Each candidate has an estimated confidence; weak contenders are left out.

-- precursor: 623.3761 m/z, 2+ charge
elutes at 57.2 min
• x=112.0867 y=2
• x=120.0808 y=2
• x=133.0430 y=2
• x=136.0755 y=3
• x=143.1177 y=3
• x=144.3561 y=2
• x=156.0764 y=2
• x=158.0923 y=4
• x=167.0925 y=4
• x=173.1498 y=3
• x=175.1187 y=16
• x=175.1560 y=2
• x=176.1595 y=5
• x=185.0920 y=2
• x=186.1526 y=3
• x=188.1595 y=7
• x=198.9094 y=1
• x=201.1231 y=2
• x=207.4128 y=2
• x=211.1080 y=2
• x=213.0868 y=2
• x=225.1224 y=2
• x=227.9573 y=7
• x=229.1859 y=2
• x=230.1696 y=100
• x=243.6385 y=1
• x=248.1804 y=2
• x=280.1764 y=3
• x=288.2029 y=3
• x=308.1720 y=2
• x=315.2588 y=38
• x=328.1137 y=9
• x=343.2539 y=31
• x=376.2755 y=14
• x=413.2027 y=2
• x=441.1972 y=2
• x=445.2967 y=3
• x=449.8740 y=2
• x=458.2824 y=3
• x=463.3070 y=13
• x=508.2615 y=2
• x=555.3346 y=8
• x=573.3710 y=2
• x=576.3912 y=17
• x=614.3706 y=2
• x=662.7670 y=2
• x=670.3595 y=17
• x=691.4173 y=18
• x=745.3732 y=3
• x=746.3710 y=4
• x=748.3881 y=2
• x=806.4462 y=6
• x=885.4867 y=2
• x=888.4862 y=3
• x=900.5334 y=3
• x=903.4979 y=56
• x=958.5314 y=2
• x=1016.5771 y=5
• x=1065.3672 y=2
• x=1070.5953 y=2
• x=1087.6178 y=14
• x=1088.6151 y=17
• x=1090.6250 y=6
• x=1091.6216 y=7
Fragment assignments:
185.0920,int(PD-28)
201.1231,int(LS)
213.0868,int(PD)
230.1696,whole tag
315.2588,a1
328.1137,int(PDD)
343.2539,b1
376.2755,y1
441.1972,int(PDDL)
445.2967,y2-18
463.3070,y2
555.3346,b3
576.3912,y3
614.3706,p-18^2+
670.3595,b4
691.4173,y4
806.4462,y5
885.4867,y6-18
903.4979,y6
Leading candidate: (+229.16)-LPDDLSK(+229.16), 99%
Monoisotopic mass: 1244.7382 Da
Backbone bonds with an ion: 6 of 6
Source protein: COP9 signalosome complex subunit 4 (CSN4, Q9V345)
Protein positions: 83-89
Taxon: Drosophila melanogaster
Measured neutral mass: 1244.738 Da

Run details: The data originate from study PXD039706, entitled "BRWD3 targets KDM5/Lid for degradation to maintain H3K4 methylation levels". Sampled organism(s): Drosophila melanogaster. Experimental condition: material: embryos; time: 18-24 h after egg laying; extract: anti-HA immunoprecipitation; mixed conditions: BRWD3-HA IP and Oregon-R control IP, 3 replicates each. Protease: trypsin. These are HCD spectra acquired on Orbitrap Fusion.